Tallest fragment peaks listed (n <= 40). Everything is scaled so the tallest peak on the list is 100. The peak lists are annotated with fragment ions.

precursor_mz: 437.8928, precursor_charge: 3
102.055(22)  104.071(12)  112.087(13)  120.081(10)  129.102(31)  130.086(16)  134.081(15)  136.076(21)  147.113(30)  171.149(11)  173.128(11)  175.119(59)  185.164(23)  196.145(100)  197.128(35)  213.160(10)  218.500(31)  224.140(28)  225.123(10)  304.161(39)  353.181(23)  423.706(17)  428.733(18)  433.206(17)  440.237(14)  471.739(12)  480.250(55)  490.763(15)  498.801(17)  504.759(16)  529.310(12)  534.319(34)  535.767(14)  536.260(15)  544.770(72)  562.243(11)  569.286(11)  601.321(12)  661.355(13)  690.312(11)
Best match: unidentified
Precursor neutral mass: 1310.657 Da

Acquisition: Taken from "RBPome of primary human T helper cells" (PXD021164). The specimen is from Homo sapiens. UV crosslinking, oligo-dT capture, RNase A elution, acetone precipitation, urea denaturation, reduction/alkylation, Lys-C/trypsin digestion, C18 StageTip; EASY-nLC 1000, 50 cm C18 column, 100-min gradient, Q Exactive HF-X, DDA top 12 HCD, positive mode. Sample details: material: induced regulatory CD4+ T cells; treatment: UV crosslinking; extract: oligo-dT RNA interactome capture eluate, RNase treated. Proteolysis: trypsin. Which fragmentation method? HCD.